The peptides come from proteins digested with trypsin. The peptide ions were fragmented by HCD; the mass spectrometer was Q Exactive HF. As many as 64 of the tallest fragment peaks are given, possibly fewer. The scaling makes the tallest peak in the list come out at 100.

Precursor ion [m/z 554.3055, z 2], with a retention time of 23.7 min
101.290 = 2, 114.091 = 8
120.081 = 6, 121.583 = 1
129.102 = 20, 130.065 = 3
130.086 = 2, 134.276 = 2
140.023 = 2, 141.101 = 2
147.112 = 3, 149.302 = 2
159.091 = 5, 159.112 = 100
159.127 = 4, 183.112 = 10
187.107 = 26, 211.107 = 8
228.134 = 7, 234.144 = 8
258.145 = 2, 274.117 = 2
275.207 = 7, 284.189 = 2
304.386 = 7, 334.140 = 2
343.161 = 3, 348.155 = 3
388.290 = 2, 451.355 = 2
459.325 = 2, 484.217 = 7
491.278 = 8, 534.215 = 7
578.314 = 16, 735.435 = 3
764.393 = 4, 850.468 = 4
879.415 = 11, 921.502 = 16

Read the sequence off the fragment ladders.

A neutral mass of 1106.596 Da follows from the precursor at m/z 554.3055 with charge 2+.

y ions read from the C-terminal end; the starting point is water plus a proton (19.018):
y1 147.112: +128.094 = K
y2 275.207: +128.095 = K
y3 388.290: +113.083 = L/I
y4 459.325: +71.035 = A
y6 735.435: +276.110 = a mass that would fit E + F
y7 850.468: +115.033 = D
y8 921.502: +71.034 = A
Going from the last y ion to the whole peptide (MH+): 186.10 = a mass that would fit S + V

b ions, from the N-terminus, starting at a proton (1.007):
b2 187.107: +186.100 = a mass that would fit S + V
b3 258.145: +71.038 = A

Reading, N- to C-terminus: <gap 186.100>AD<gap 276.110>ALKK (unresolved stretches are given as masses). I and L are not distinguished.

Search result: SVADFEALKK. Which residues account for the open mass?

186.100: SV, 186.100 by calculation
276.110: FE, 276.111 by calculation
Its calculated mass is 1106.597 Da, and the precursor gives 1106.596.

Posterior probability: 0.99
Identified fragments:
ion	m/z
y1 +K	147.112
y2 +K	275.207
y3 +L	388.290
y4 +A	459.325
y6 +FE	735.435
y7 +D	850.468
y8 +A	921.502
b2 +SV	187.107
b3 +A	258.145
y1-H2O	129.102
y1-NH3	130.086
a2	159.112
int(ADF)	334.140
int(FEA)	348.155
imm(F)	120.081
Probably mixed in: LNDWSGSISK, charge 2, m/z 553.78; its peaks: b2 228.134, y2 234.144, b3 343.161, y5 491.278, y6 578.314, y7 764.393, y8 879.415